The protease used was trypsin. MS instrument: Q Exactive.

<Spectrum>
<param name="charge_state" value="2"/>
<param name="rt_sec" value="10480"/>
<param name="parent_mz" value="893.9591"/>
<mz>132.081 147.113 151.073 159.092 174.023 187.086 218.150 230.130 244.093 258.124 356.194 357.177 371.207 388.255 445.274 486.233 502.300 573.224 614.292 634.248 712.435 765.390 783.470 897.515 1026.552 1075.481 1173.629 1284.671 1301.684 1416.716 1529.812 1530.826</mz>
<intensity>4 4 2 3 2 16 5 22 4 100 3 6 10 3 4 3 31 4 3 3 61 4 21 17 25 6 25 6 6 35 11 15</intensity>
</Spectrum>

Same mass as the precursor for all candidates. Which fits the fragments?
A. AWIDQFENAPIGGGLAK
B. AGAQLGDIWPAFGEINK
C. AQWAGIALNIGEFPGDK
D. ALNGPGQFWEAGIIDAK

A, that is, AWIDQFENAPIGGGLAK.

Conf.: confident, 99%
Ions assigned: 258.12: b2, 712.44: y8, 1416.72: y14, 502.30: y6, 1026.55: y11, 1173.63: y12, 230.13: a2, 783.47: y9, 897.52: y10, 1530.83: y15 isotope, 1529.81: y15, 371.21: b3, 357.18: int IDQ, 1284.67: y13-NH3, 1301.68: y13, 1075.48: b9, 218.15: y2, 244.09: int DQ, 147.11: y1, 445.27: y5, 614.29: b5, 159.09: immonium W, 388.26: y4, 486.23: b4